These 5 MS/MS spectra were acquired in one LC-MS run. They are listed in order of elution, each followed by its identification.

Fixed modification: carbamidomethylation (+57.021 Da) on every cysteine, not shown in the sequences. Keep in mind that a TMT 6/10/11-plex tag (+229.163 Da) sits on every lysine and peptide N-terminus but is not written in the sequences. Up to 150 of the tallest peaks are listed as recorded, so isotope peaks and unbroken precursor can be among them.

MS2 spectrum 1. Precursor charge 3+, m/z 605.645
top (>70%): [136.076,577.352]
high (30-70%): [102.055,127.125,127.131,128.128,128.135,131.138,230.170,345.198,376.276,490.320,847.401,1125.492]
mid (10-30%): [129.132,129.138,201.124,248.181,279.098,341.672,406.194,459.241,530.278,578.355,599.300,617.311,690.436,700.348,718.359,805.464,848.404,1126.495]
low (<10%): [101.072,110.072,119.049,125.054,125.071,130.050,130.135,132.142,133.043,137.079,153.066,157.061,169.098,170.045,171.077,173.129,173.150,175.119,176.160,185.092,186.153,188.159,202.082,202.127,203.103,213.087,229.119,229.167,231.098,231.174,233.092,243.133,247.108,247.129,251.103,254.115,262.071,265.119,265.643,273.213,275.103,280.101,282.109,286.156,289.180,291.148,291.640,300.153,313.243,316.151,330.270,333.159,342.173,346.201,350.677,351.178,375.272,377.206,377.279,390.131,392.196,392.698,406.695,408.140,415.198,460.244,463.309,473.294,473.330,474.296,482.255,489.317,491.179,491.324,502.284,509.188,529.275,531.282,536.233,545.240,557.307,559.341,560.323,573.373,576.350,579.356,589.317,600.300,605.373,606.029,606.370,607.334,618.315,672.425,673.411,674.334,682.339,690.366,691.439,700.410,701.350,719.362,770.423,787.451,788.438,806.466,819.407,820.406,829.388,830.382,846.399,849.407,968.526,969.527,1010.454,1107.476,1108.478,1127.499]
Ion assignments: y1 +K = 376.276 | y2 +N = 490.320 | y3 +S = 577.352 | y3(2+) = 289.180 | y4 +L = 690.436 | y5 +D = 805.464 | y6 +Y = 968.526 | b1 +N[Deamidated] = 345.198 | b2 +N = 459.241 | b3 +A = 530.278 | b4 +S = 617.311 | b5 +T = 718.359 | b6 +E = 847.401 | b8 +YD = 1125.492 | y2-NH3 = 473.294 | y3-H2O = 559.341 | y3-NH3 = 560.323 | y4-H2O = 672.425 | y4-NH3 = 673.411 | y5-H2O = 787.451 | y5-NH3 = 788.438 | b4-H2O = 599.300 | b5-H2O = 700.348 | b6-H2O = 829.388 | b8-H2O = 1107.476 | a3 = 502.284 | a4 = 589.317 | a5 = 690.366 | a6 = 819.407 | internal LS-CO = 173.129 | internal LS = 201.124 | internal SN = 202.082 | internal TE-CO = 203.103 | internal TE-H2O = 213.087 | internal DL = 229.119 | internal TE = 231.098 | internal YD-CO = 251.103 | internal YD = 279.098 | internal DLS = 316.151 | internal EYD-H2O = 390.131 | internal EYD = 408.140 | internal TEYD = 509.188 | imm. E = 102.055 | imm. Y = 136.076 | intact tag = 230.170 | reporter = 127.125 | reporter = 127.131 | reporter = 128.128 | reporter = 128.135 | reporter = 129.132 | reporter = 129.138 | reporter = 130.135 | reporter = 131.138 | reporter+i = 132.142 | imm. Y+i = 137.079 | internal LS+i = 202.127 | intact tag+i = 231.174 | internal YD+i = 280.101 | b1+i = 346.201 | y1+i = 377.279 | b2+i = 460.244 | y2-NH3+i = 474.296 | y2+i = 491.324 | b3+i = 531.282 | y3+i = 578.355 | y3+2i = 579.356 | b4-H2O+i = 600.300 | b4+i = 618.315 | y4+i = 691.439 | b5-H2O+i = 701.350 | b5+i = 719.362 | y5+i = 806.466 | a6+i = 820.406 | b6+i = 848.404 | b6+2i = 849.407 | y6+i = 969.527 | b8+i = 1126.495 | b8+2i = 1127.499
Interpretation: N[Deamidated]NASTEYDLSNK
Posterior probability: 98%
Modifications: deamidation on N1
Elemental formula: C71[13C]8H125N17[15N]2O29
Intensity explained: 84%
Bonds covered: 11 of 11

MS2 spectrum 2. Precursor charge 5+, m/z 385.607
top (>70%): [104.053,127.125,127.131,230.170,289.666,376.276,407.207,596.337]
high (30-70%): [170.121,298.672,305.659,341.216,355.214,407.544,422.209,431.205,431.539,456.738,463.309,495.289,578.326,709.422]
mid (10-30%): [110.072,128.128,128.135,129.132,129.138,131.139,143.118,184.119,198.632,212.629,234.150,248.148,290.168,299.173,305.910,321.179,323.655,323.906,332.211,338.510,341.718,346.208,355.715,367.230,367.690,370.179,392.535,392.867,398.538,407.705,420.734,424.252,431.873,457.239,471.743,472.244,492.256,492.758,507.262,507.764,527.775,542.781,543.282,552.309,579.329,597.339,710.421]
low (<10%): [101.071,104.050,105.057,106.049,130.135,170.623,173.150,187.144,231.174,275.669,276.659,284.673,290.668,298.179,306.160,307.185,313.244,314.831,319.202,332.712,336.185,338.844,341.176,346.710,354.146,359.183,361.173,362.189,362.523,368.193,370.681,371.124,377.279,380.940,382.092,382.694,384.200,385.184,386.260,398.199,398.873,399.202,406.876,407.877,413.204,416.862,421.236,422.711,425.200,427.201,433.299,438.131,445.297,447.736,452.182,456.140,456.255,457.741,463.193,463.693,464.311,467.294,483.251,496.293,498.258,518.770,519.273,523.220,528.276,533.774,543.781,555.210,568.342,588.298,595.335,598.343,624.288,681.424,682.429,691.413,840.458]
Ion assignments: y1 +K = 376.276 | y2 +S = 463.309 | y6(2+) = 422.209 | y7(2+) +V = 471.743 | y8(2+) +A = 507.262 | y9(2+) +A = 542.781 | b1 +H = 367.230 | b1(2+) = 184.119 | b2 +G = 424.252 | b2(2+) = 212.629 | b3 +A = 495.289 | b3(2+) = 248.148 | b4 +T = 596.337 | b4(2+) = 298.672 | b5 +I = 709.422 | b5(2+) = 355.214 | b6 +M = 840.458 | b6(2+) = 420.734 | b7(2+) +A = 456.255 | y2-H2O = 445.297 | y6-H2O(2+) = 413.204 | y8-H2O(2+) = 498.258 | y9-H2O(2+) = 533.774 | b4-H2O = 578.326 | b4-H2O(2+) = 289.666 | b5-H2O = 691.413 | b5-H2O(2+) = 346.208 | a3 = 467.294 | a4 = 568.342 | a5 = 681.424 | internal AAVG = 299.173 | imm. M = 104.053 | imm. H = 110.072 | intact tag = 230.170 | reporter = 127.125 | reporter = 127.131 | reporter = 128.128 | reporter = 128.135 | reporter = 129.132 | reporter = 129.138 | reporter = 130.135 | reporter = 131.139 | imm. M+i = 105.057 | intact tag+i = 231.174 | b4-H2O(2+)+i = 290.168 | b4-H2O(2+)+2i = 290.668 | b5-H2O(2+)+i = 346.710 | b5(2+)+i = 355.715 | y1+i = 377.279 | b6(2+)+i = 421.236 | y6(2+)+i = 422.711 | y2+i = 464.311 | y7(2+)+i = 472.244 | b3+i = 496.293 | y8(2+)+i = 507.764 | y9(2+)+i = 543.282 | y9(2+)+2i = 543.781 | b4-H2O+i = 579.329 | b4+i = 597.339 | b4+2i = 598.343 | b5+i = 710.421
Interpretation: HGATIMAAVGDAVSK with a calcium ion in place of two protons (+37.947 Da) (unlocalised)
Posterior probability: 90%

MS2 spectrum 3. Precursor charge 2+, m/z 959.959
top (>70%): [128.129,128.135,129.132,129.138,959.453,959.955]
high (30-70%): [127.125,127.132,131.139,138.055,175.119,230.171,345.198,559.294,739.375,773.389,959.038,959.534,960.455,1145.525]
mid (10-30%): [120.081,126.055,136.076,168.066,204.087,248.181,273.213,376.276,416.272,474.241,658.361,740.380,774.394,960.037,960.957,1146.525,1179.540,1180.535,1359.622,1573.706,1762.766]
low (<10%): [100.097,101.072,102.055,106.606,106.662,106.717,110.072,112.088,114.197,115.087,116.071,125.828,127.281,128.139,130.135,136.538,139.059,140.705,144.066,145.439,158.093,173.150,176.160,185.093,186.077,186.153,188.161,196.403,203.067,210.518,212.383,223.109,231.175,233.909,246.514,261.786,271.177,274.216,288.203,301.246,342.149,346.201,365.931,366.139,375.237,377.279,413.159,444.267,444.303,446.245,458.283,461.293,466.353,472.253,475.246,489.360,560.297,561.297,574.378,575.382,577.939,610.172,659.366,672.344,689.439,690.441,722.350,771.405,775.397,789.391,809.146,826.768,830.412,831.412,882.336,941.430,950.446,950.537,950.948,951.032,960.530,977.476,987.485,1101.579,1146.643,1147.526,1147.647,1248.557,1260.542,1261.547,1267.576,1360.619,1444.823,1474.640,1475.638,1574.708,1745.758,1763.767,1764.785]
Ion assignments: y1 +R = 175.119 | y2 +L = 288.203 | y3 +S = 375.237 | y6 +SYN = 739.375 | y8 +SD = 941.430 | y10 +GF = 1145.525 | y11 +N[Deamidated] = 1260.542 | y12 +V = 1359.622 | y13 +D = 1474.640 | y14 +V = 1573.706 | b1 +D = 345.198 | b2 +V = 444.267 | b3 +D = 559.294 | b4 +V = 658.361 | b5 +N[Deamidated] = 773.389 | b6 +G = 830.412 | b7 +F = 977.476 | b9 +SD = 1179.540 | y1-NH3 = 158.093 | y2-NH3 = 271.177 | y4-NH3 = 472.253 | y6-NH3 = 722.350 | b10-H2O = 1248.557 | a2 = 416.272 | prec-H2O(2+) = 950.446 | prec-NH3(2+) = 950.948 | prec(2+) = 959.453 | internal SD = 203.067 | imm. R-NH3 = 112.088 | imm. F = 120.081 | imm. Y = 136.076 | intact tag = 230.171 | reporter = 127.125 | reporter = 127.132 | reporter = 128.129 | reporter = 128.135 | reporter = 128.139 | reporter = 129.132 | reporter = 129.138 | reporter = 130.135 | reporter = 131.139 | intact tag+i = 231.175 | b1+i = 346.201 | b3+i = 560.297 | b3+2i = 561.297 | b4+i = 659.366 | y6+i = 740.380 | b5+i = 774.394 | b5+2i = 775.397 | b6+i = 831.412 | prec(2+)+i = 959.955 | prec(2+)+2i = 960.455 | prec(2+)+3i = 960.957 | y10+i = 1146.525 | y10+2i = 1147.526 | b9+i = 1180.535 | y11+i = 1261.547 | y12+i = 1360.619 | y13+i = 1475.638 | y14+i = 1574.708
Interpretation: DVDVN[Deamidated]GFSDSYNSLR picked at isotope +1
Posterior probability: 90%
Modifications: deamidation on N5
Elemental formula: C79[13C]4H125N20[15N]O31
Intensity explained: 76%
Bonds covered: 11 of 14

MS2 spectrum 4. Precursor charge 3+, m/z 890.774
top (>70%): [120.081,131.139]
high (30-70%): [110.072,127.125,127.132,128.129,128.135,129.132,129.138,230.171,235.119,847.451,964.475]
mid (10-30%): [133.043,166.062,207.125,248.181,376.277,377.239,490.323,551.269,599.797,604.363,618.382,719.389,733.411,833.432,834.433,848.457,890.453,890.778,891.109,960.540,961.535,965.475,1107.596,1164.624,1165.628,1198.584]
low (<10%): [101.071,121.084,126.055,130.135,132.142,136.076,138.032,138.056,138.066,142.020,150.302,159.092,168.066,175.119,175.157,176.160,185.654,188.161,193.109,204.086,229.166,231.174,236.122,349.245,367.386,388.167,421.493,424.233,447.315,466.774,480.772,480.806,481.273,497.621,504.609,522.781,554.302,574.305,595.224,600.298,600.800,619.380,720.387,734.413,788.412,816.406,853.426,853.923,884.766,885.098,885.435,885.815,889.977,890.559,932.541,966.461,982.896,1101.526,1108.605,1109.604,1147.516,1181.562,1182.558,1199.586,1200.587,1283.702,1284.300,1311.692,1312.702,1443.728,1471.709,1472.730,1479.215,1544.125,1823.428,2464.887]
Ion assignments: y1 +K = 376.277 | y3 +NN = 604.363 | y4 +D = 719.389 | y5 +N = 833.432 | y6 +M = 964.475 | y7 +H = 1101.526 | y7(2+) = 551.269 | y8 +P = 1198.584 | y8(2+) = 599.797 | b1 +F = 377.239 | b2 +I = 490.323 | b3 +Q = 618.382 | b4 +D = 733.411 | b5 +N = 847.451 | b6 +I = 960.540 | b7 +F = 1107.596 | b8 +G = 1164.624 | b9 +F = 1311.692 | b10 +C = 1471.709 | b12(2+) +PH = 853.426 | b17(2+) = 1147.516 | y5-NH3 = 816.406 | y8-NH3 = 1181.562 | a1 = 349.245 | a6 = 932.541 | a9 = 1283.702 | a10 = 1443.728 | prec-NH3(3+) = 884.766 | internal PH-CO = 207.125 | internal PH = 235.119 | imm. Q = 101.071 | imm. H = 110.072 | imm. F = 120.081 | imm. C(cam) = 133.043 | intact tag = 230.171 | reporter = 127.125 | reporter = 127.132 | reporter = 128.129 | reporter = 128.135 | reporter = 129.132 | reporter = 129.138 | reporter = 130.135 | reporter = 131.139 | imm. F+i = 121.084 | reporter+i = 132.142 | intact tag+i = 231.174 | internal PH+i = 236.122 | y8(2+)+i = 600.298 | y8(2+)+2i = 600.800 | b3+i = 619.380 | y4+i = 720.387 | b4+i = 734.413 | y5+i = 834.433 | b5+i = 848.457 | b12(2+)+i = 853.923 | prec-NH3(3+)+i = 885.098 | prec-NH3(3+)+2i = 885.435 | b6+i = 961.535 | y6+i = 965.475 | b7+i = 1108.605 | b7+2i = 1109.604 | b8+i = 1165.628 | y8-NH3+i = 1182.558 | y8+i = 1199.586 | b9+i = 1312.702
Interpretation: FIQDNIFGFCPHMNDNNK picked at isotope +1
Posterior probability: 99%
Modifications: only the fixed ones
Elemental formula: C113[13C]8H179N29[15N]2O33S2
Intensity explained: 85%
Bonds covered: 16 of 17

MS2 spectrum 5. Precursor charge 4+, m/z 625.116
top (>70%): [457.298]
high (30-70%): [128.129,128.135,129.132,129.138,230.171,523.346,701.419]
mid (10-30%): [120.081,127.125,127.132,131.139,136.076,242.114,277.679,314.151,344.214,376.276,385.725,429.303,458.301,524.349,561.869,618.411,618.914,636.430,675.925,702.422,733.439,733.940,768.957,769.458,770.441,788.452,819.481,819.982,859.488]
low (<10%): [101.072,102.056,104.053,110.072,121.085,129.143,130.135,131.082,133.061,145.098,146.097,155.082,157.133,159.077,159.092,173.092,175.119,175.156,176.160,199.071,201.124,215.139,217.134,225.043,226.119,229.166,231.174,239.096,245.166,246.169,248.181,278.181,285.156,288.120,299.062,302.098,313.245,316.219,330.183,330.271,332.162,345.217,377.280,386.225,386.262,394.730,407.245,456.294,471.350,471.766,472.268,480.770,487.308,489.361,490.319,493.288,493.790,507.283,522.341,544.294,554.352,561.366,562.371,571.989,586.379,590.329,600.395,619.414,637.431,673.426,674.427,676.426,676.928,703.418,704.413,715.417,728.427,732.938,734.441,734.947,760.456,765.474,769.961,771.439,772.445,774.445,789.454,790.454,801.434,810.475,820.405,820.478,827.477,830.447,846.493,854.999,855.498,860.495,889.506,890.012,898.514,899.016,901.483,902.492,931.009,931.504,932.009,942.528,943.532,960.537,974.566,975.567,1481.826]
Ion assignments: y1 +K = 376.276 | y2 +F = 523.346 | y3 +I = 636.430 | y4 +E = 765.474 | y5(2+) +K = 561.869 | y6(2+) +L = 618.411 | y7(2+) +D = 675.925 | y8(2+) +D = 733.439 | y9(2+) +A = 768.957 | y10(2+) +T = 819.481 | y11(2+) +A = 854.999 | y12(2+) +S = 898.514 | b1 +N = 344.214 | b2 +L = 457.298 | b3 +P = 554.352 | b4 +F = 701.419 | b5 +S = 788.452 | b6 +A = 859.488 | b7 +T = 960.537 | b13(2+) = 931.009 | y10-H2O(2+) = 810.475 | y11-NH3(2+) = 846.493 | y12-H2O(2+) = 889.506 | b5-H2O = 770.441 | b7-H2O = 942.528 | a1 = 316.219 | a2 = 429.303 | a4 = 673.426 | a5 = 760.456 | internal SA-CO = 131.082 | internal AT-CO = 145.098 | internal AT-H2O = 155.082 | internal SA = 159.077 | internal AT = 173.092 | internal TAD = 288.120 | internal ADD = 302.098 | internal PFS-H2O = 314.151 | internal PFS = 332.162 | internal LK = 471.350 | internal KE = 487.308 | internal DLK = 586.379 | internal LKE = 600.395 | internal DLKE = 715.417 | imm. E = 102.056 | imm. F = 120.081 | intact tag = 230.171 | reporter = 127.125 | reporter = 127.132 | reporter = 128.129 | reporter = 128.135 | reporter = 129.132 | reporter = 129.138 | reporter = 129.143 | reporter = 130.135 | reporter = 131.139 | imm. F+i = 121.085 | intact tag+i = 231.174 | b1+i = 345.217 | y1+i = 377.280 | b2+i = 458.301 | y2+i = 524.349 | y5(2+)+i = 562.371 | y6(2+)+i = 618.914 | y6(2+)+2i = 619.414 | y3+i = 637.431 | a4+i = 674.427 | y7(2+)+i = 676.426 | y7(2+)+2i = 676.928 | b4+i = 702.422 | y8(2+)+i = 733.940 | y8(2+)+2i = 734.441 | y8(2+)+3i = 734.947 | y9(2+)+i = 769.458 | y9(2+)+2i = 769.961 | b5-H2O+i = 771.439 | b5-H2O+2i = 772.445 | b5+i = 789.454 | b5+2i = 790.454 | y10(2+)+i = 819.982 | y10(2+)+2i = 820.478 | y11(2+)+i = 855.498 | b6+i = 860.495 | y12-H2O(2+)+i = 890.012 | y12(2+)+i = 899.016 | b13(2+)+i = 931.504 | b13(2+)+2i = 932.009 | b7-H2O+i = 943.532
Interpretation: NLPFSATADDLKEIFK picked at isotope +1
Posterior probability: 99%
Modifications: only the fixed ones
Elemental formula: C107[13C]12H189N22[15N]3O32
Intensity explained: 82%
Bonds covered: 15 of 15

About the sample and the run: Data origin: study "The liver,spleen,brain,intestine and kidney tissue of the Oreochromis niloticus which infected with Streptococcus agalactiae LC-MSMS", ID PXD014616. The analysed material came from Oreochromis niloticus niloticus. Tissue lysis in urea/SDS, reduction, alkylation, trypsin digestion, TMT labelling, pooling, high-pH reversed-phase fractionation, then nanoLC C18 with Q Exactive MS/MS (m/z 350-1300). Sample details: fraction: 5. Digestion of the proteins employed trypsin. Mass spectrometer Q Exactive, fragmentation HCD.